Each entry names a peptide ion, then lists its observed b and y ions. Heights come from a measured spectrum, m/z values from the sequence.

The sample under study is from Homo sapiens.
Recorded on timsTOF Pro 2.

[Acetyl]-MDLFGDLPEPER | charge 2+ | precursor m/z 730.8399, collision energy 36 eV
289.085	139	b2
401.214	541	y3
402.169	347	b3
530.257	347	y4
549.238	555	b4
627.310	999	y5
740.394	416	y6
912.442	763	y8
1059.510	305	y9

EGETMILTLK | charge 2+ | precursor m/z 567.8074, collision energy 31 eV
260.197	321	y2
316.114	204	b3
361.245	759	y3
417.162	204	b4
474.329	684	y4
548.202	284	b5
587.413	999	y5
661.286	154	b6
718.453	530	y6
819.501	444	y7
948.543	130	y8
1005.565	240	y9

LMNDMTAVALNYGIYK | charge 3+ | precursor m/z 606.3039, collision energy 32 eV
245.132	353	b2
310.176	692	y2
359.175	200	b3
423.260	500	y3
474.202	323	b4
480.282	323	y4
605.242	77	b5
606.835	476	y11++
643.345	169	y5
757.388	999	y6
777.327	484	b7
870.472	169	y7
941.509	330	y8
1040.578	85	y9

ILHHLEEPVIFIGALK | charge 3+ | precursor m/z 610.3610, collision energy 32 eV
251.150	108	b4++
260.197	405	y2
331.234	207	y3
364.234	297	b3
372.214	405	b6++
388.255	369	y4
436.735	351	b7++
479.310	522	y9++
485.261	675	b8++
501.293	423	b4
501.340	405	y5
534.795	477	b9++
591.338	117	b10++
614.377	216	b5
648.408	999	y6
733.424	396	y13++
743.420	117	b6
761.492	792	y7
785.443	540	b14++
801.954	486	y14++
860.560	432	y8
872.462	387	b7
957.613	180	y9
1068.584	99	b9

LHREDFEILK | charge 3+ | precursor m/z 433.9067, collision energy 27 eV
251.150	379	b2
260.197	810	y2
326.164	534	b5++
464.220	740	b7++
502.324	413	y4
593.814	999	y9++
927.432	706	b7

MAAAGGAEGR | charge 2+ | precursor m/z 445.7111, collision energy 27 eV
274.122	148	b3
402.181	49	b5
432.220	41	y4
459.202	33	b6
489.242	695	y5
617.300	999	y7

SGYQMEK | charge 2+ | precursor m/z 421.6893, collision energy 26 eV
276.155	897	y2
308.124	204	b3
407.196	999	y3
535.254	795	y4
698.318	754	y5
755.339	897	y6

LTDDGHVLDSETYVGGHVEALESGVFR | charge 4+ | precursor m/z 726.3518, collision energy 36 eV
322.187	248	y2
478.277	220	y4
483.730	400	b9++
502.214	241	b5
565.309	868	y5
591.767	248	b11++
622.325	310	y11++
639.273	193	b6
642.291	489	b12++
650.836	310	y12++
679.347	496	y13++
694.352	90	y6
723.823	186	b13++
728.881	999	y14++
738.342	158	b7
807.436	165	y7
810.412	172	y15++
851.426	241	b8
860.936	427	y16++
878.473	544	y8
898.908	324	b17++
925.458	420	y17++
966.453	296	b9
1007.516	303	y9
1026.487	262	y19++
1053.485	165	b10
1083.029	186	y20++
1106.584	255	y10
1182.527	220	b11

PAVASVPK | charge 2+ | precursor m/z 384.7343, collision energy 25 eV
244.166	794	y2
268.166	999	b3
339.203	192	b4
343.234	602	y3
426.235	657	b5
430.266	301	y4
501.303	520	y5
525.303	301	b6
600.372	534	y6
671.409	725	y7

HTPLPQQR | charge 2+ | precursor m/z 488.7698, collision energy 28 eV
239.114	451	b2
336.167	122	b3
431.236	249	y3
449.251	203	b4
528.289	411	y4
546.303	132	b5
641.373	188	y5
738.426	999	y6
839.473	274	y7

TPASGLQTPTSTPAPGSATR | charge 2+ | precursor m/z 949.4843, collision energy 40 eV
270.145	386	b3
527.282	386	b6
588.310	999	y6
655.341	466	b7
756.389	360	b8
756.400	493	y8
857.448	506	y9
1041.521	320	b11
1142.580	280	y12
1243.628	160	y13

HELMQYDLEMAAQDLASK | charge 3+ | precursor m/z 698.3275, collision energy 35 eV
267.109	394	b2
305.182	486	y3
320.150	330	b5++
380.193	92	b3
402.217	522	y8++
418.266	238	y4
459.195	358	b7++
467.737	284	y9++
511.233	376	b4
515.737	92	b8++
533.293	999	y5
580.258	990	b9++
639.292	202	b5
645.778	192	b10++
646.314	92	y12++
661.352	101	y6
681.297	495	b11++
732.389	697	y7
802.355	348	b6
803.426	816	y8
917.382	596	b7
934.466	339	y9
1030.466	238	b8
1063.509	312	y10
1159.509	202	b9
1176.593	110	y11